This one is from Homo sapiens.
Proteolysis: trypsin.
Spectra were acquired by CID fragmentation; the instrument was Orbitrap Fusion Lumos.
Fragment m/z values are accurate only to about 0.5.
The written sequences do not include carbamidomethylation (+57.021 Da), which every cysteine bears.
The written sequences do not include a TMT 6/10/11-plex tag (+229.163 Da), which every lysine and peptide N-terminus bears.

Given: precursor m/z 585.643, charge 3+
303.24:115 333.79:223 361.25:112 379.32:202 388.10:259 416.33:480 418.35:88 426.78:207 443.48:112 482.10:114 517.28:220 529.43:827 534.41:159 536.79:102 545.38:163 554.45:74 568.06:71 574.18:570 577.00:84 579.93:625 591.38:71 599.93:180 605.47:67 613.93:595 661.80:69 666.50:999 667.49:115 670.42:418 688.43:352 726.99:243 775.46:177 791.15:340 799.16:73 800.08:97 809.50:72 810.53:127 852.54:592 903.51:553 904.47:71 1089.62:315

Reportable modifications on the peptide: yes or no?
None.

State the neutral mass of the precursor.
The expression (m/z − 1.00728) × 3 evaluates to 1753.907 Da.

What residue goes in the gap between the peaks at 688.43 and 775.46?
Gap of 87.03 observed, consistent with residue mass 87.03 for serine (S).

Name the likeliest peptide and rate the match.
ESAGNSQWHLLQR 0.99

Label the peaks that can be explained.
y2 at 303.24; y5²⁺ at 333.79; b6-H2O²⁺ at 379.32; b6²⁺ at 388.10; y3 at 416.33; a2 at 418.35; y6²⁺ at 426.78; b7-H2O²⁺ at 443.48; b3 at 517.28; y4 at 529.43; y8²⁺ at 534.41; b8²⁺ at 545.38; parent-H2O³⁺ at 579.93; y9²⁺ at 591.38; b9²⁺ at 613.93; y5 at 666.50; y5 isotope at 667.49; b10²⁺ or b5-H2O at 670.42; b5 at 688.43; b11²⁺ at 726.99; b6 at 775.46; b12²⁺ at 791.15; y6 at 852.54; b7 at 903.51; b7 isotope at 904.47; b8 at 1089.62